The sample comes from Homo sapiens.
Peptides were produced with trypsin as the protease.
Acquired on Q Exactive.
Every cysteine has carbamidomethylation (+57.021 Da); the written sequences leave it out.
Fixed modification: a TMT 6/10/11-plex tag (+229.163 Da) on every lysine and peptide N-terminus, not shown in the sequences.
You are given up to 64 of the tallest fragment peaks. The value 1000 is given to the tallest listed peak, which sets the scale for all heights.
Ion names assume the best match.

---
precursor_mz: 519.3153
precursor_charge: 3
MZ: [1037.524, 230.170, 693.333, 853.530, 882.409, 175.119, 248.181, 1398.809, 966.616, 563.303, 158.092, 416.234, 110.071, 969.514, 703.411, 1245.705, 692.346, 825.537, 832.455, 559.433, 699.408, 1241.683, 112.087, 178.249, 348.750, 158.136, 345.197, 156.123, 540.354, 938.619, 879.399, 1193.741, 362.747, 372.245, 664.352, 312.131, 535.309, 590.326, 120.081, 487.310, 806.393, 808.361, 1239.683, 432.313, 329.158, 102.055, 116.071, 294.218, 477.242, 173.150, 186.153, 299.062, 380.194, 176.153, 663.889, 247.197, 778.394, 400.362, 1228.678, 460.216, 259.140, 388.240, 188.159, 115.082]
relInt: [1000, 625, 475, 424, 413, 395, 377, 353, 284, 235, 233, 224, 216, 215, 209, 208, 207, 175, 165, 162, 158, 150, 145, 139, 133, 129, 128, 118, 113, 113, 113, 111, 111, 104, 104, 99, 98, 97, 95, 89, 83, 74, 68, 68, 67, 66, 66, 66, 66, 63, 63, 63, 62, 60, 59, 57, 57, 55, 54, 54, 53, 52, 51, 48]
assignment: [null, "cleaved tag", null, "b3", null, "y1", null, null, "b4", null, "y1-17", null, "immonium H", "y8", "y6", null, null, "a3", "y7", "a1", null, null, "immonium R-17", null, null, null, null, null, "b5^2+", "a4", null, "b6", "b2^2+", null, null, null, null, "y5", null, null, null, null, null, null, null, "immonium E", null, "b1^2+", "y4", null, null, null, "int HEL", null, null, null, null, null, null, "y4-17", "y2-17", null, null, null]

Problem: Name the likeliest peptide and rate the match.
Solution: KHELLNSTR [confident]